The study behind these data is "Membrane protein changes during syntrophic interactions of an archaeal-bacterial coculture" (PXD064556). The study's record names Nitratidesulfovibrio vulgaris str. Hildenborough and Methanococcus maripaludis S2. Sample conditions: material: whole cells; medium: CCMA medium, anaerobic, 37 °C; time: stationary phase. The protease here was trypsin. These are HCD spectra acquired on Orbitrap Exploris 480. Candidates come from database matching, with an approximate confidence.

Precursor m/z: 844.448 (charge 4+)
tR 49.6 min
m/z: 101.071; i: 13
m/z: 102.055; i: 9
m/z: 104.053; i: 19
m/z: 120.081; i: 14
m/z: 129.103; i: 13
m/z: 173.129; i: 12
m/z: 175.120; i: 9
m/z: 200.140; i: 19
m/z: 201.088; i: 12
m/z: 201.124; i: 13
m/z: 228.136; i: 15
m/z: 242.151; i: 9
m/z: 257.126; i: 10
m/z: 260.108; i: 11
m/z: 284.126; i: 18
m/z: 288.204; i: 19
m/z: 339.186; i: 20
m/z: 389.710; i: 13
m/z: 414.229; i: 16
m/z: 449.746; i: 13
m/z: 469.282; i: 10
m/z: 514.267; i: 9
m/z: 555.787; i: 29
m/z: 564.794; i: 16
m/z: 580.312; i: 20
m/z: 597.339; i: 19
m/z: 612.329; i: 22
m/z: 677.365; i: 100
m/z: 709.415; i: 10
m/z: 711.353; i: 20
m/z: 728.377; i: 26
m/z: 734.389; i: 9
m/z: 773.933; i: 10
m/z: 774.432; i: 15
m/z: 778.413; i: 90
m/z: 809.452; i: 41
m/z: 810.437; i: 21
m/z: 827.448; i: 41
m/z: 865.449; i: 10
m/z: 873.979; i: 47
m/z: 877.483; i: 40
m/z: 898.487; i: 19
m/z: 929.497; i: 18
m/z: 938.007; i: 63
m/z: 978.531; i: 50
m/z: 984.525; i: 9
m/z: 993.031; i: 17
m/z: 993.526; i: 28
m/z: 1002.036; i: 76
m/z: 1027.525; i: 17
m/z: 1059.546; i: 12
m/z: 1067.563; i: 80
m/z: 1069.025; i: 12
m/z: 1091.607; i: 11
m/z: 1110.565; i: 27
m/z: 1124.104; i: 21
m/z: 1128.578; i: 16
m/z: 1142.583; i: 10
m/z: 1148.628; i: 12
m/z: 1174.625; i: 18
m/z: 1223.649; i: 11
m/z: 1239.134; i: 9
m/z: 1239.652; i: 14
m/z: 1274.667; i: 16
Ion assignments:
mz,ion
175.120,y1+ +R
288.204,y2+ +L
580.312,y4+ +YE
677.365,y5+ +P
339.186,y5++
778.413,y6+ +T
389.710,y6++
877.483,y7+ +V
978.531,y8+ +T
1091.607,y9+ +I
1148.628,y10+ +G
709.415,y12++ +RL
773.933,y13++ +E
809.452,y14++ +A
873.979,y15++ +E
938.007,y16++ +Q
1002.036,y17++ +Q
1067.563,y18++ +M
1124.104,y19++ +L
1174.625,y20++ +T
1239.134,y21++ +E
1274.667,y22++ +A
228.136,b2+ +QV
469.282,b4+ +LQ
597.339,b5+ +Q
728.377,b6+ +M
827.448,b7+ +V
898.487,b8+ +A
1027.525,b9+ +E
1128.578,b10+ +T
1142.583,b20++
929.497,y16-NH3++
993.031,y17-H2O++
993.526,y17-NH3++
711.353,b6-NH3+
1110.565,b10-H2O+
1223.649,b11-H2O+
101.071,a1+
200.140,a2+
173.129,internal TV-CO
201.088,internal AE
201.124,internal TV
242.151,internal LQ
257.126,internal QQ
260.108,internal QM
102.055,E immonium
104.053,M immonium
774.432,y13++ isotope
Best hit: QVLQQMVAETLMQQEAERLGITVTPYELR
ID confidence: secure, 99%
Formula: C146H244N40O47S2 | Matched intensity: 84% | Protein match: Periplasmic chaperone PpiD (DVU_1065, Q72D64) | Measured neutral mass: 3373.763 Da